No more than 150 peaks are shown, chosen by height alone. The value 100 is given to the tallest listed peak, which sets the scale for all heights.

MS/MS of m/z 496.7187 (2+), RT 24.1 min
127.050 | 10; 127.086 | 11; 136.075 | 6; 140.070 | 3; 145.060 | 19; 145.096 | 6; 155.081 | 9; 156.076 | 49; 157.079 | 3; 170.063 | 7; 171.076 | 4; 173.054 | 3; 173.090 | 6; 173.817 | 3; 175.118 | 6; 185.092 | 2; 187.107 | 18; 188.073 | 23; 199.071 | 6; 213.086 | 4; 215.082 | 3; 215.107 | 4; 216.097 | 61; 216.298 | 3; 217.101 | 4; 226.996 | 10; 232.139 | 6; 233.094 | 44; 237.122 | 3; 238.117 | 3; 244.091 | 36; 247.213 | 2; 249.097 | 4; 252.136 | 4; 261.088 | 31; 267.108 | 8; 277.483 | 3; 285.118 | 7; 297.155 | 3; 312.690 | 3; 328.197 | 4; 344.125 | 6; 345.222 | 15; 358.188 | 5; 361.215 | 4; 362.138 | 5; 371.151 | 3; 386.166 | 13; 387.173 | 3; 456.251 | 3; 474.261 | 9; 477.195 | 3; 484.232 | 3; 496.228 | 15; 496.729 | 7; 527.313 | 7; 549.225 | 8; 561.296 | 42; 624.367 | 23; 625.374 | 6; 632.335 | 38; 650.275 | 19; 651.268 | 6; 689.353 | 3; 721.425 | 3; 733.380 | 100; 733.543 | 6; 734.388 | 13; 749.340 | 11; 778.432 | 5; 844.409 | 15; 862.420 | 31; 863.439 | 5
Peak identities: none made
Putative peptide: no reliable match

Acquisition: The sample was sourced from Homo sapiens. The sample was digested using trypsin. The instrument was Orbitrap Exploris 480, and the fragmentation method was HCD.